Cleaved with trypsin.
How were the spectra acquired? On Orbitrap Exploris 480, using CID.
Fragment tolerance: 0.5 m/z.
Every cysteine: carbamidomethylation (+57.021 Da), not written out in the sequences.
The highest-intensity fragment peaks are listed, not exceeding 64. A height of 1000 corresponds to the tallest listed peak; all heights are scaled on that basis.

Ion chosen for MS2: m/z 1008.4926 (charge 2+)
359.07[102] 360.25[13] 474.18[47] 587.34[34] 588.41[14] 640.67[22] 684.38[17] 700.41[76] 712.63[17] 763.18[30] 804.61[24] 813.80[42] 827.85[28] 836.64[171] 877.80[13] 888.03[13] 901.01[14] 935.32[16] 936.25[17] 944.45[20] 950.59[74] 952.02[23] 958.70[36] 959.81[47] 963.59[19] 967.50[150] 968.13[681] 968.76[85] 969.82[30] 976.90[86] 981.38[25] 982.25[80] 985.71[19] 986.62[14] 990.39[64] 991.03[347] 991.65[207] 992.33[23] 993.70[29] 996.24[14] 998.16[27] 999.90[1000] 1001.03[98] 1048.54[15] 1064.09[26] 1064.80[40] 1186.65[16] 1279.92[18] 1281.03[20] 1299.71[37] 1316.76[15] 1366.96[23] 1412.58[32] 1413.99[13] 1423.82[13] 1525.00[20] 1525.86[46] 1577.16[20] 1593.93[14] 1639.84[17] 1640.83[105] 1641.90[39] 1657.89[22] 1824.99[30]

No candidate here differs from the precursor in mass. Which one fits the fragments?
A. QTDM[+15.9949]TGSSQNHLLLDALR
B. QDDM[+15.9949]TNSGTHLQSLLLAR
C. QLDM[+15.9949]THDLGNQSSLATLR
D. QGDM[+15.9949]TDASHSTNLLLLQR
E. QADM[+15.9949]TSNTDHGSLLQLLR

Which one? A, QTDM[+15.9949]TGSSQNHLLLDALR.

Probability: 99%
Interpreted peaks: 359.07 y3, 360.25 y3 13C, 587.34 y5, 588.41 y5 13C, 640.67 y11(2+), 700.41 y6, 836.64 y15(2+), 950.59 y8, 999.90 prec-18(2+), 1064.80 y9, 1299.71 b12-17, 1366.96 y12, 1412.58 b13-17, 1525.00 y14, 1525.86 b14-17, 1640.83 b15-17, 1641.90 b15-17 13C, 1657.89 b15, 1824.99 b17-17